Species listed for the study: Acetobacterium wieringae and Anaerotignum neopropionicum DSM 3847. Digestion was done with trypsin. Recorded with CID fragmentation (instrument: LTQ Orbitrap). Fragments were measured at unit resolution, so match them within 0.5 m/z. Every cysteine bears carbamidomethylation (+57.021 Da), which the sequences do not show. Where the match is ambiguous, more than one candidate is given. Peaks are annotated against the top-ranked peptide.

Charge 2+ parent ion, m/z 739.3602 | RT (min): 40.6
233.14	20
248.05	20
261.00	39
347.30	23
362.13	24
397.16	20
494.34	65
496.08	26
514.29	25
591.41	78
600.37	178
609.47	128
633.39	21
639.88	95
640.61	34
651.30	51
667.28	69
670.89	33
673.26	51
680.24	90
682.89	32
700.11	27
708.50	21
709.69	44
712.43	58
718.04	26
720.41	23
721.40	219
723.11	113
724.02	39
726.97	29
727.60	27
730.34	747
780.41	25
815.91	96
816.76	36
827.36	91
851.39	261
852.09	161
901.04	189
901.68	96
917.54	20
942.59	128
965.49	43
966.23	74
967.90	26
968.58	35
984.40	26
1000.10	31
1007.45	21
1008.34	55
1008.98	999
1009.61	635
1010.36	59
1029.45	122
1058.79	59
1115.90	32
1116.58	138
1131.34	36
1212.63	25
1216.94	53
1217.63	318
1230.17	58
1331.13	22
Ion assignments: 248.05 is y2 | 347.30 is y3 | 494.34 is y4 | 609.47 is y5 | 680.24 is y6 | 827.36 is y7 | 942.59 is y8 | 1029.45 is y9 | 1116.58 is y10 | 1217.63 is y11 | 682.89 is y12(2+) | 362.13 is b3 | 651.30 is b6 | 984.40 is b9 | 591.41 is y5-18 | 600.37 is y11-18(2+) | 633.39 is b6-18 | 780.41 is b7-18 | 851.39 is b8-18 | 1212.63 is b11-18 | 233.14 is a2 | 730.34 is precursor-18(2+)
Top hit: LFTSSDFADFVTK [90%]
Modified residues: none; Calculated mass: 1476.7137 Da; Bonds covered: 11 of 12; Specificity: one end was not made by the enzyme